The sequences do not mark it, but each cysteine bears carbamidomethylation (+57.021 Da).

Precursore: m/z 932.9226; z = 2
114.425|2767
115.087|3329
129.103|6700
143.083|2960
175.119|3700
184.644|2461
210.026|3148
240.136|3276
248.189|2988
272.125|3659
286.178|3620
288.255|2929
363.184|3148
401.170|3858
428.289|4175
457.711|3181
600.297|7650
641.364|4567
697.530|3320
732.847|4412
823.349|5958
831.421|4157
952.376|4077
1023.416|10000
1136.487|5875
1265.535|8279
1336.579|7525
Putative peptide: AAEEKAELAEAEMEGMR (99%)
Modifications: none | Calculated monoisotopic mass: 1863.8343 Da | Precursor error: -1.9 ppm | Intensity explained: 61% | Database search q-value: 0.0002 | Neutral mass: 1863.831 Da | Order not shown by the fragments: A11-E14, G15-M16
Annotated peaks:
175.119,y1
363.184,y3
823.349,y7
952.376,y8
1023.416,y9
1136.487,y10
1265.535,y11
1336.579,y12
732.847,y13++
143.083,b2
272.125,b3
401.170,b4
600.297,b6
115.087,a2

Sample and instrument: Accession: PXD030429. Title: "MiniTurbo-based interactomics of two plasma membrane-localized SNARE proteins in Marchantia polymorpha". This one is from Marchantia polymorpha. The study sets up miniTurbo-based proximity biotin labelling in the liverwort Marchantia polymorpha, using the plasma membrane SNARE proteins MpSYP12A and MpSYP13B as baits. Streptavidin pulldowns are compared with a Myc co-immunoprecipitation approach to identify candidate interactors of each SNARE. Proteolytic enzyme: trypsin. Spectra were recorded on Q Exactive using HCD fragmentation.